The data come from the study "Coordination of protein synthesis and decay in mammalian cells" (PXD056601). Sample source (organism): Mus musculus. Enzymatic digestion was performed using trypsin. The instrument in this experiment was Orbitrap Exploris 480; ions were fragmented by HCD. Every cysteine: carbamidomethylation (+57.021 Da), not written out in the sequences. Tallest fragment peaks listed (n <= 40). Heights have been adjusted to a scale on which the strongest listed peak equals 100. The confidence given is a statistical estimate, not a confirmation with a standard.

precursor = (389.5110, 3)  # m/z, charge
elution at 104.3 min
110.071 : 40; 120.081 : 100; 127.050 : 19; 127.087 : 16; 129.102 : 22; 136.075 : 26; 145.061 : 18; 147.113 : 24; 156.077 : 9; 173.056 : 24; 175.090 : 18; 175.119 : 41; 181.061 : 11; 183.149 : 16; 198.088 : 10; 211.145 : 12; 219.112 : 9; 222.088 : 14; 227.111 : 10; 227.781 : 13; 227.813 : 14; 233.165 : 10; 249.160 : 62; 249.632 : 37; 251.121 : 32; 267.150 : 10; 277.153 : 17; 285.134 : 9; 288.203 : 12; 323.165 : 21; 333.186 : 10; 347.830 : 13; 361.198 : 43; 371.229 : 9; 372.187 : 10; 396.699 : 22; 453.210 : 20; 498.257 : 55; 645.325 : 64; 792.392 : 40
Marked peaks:
175.119,y1
361.198,y2
498.257,y3
249.632,y3^2
645.325,y4
323.165,y4^2
792.392,y5
396.699,y5^2
173.056,b2
145.061,a2
285.134,int(FH)
110.071,immonium H
120.081,immonium F
First choice: DGAMFFHWR
Probability correct: 0.99
Modified residues: none
Molecular formula: C55H71N15O12S
Precursor mass error: -1.3 ppm
Share of listed intensity explained: 53%
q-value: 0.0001
Measured neutral mass: 1165.511 Da
Order not shown by the fragments: D1-G2, A3-M4